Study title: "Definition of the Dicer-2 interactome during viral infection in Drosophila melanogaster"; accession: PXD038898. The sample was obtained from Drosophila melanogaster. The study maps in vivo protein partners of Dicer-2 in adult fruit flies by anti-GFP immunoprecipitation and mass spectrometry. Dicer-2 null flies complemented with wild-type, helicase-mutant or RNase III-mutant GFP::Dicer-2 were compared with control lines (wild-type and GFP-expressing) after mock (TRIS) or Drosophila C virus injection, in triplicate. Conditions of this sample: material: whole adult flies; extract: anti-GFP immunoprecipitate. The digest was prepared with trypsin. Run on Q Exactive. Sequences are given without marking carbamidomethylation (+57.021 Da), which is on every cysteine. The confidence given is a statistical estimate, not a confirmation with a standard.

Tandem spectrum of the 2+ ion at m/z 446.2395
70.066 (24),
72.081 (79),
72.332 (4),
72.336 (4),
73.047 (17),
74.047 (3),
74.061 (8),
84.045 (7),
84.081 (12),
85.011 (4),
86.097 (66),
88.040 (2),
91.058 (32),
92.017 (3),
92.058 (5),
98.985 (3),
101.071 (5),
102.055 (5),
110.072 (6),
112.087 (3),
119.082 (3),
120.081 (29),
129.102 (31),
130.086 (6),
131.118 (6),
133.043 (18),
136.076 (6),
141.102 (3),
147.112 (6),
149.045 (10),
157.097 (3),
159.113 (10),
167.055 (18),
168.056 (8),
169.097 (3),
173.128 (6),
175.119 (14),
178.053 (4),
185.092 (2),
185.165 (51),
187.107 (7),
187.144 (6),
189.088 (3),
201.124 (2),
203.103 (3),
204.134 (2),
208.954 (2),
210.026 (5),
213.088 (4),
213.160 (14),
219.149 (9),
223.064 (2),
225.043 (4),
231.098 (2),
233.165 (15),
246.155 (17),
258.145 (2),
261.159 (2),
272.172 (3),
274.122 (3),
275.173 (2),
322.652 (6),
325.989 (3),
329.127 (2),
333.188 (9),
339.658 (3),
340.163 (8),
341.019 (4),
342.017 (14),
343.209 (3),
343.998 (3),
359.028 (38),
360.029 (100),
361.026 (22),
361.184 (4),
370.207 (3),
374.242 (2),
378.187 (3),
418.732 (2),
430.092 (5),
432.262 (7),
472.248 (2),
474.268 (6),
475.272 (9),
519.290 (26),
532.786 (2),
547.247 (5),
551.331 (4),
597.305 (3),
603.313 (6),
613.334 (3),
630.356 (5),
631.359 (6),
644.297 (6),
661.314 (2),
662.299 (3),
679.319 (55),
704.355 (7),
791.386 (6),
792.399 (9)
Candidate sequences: {"VLCSVSAR": "99%"}
Modified residues: only the fixed ones
Elemental formula: C36H66N12O12S
Bonds covered: 6 of 7
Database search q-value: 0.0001
Neutral mass: 890.464 Da
Order taken from the database: S4-V5
Annotated peaks:
V immonium	72.08
L/I immonium	86.10
R-NH3 immonium	112.09
C(cam) immonium	133.04
y1+	175.12
a2+	185.17
b2+	213.16
y2+	246.16
internal VSA	258.15
y3+	333.19
y6++	340.16
y5+	519.29
y6-H2O+	661.31
y6-NH3+	662.30
y6+	679.32
y7+	792.40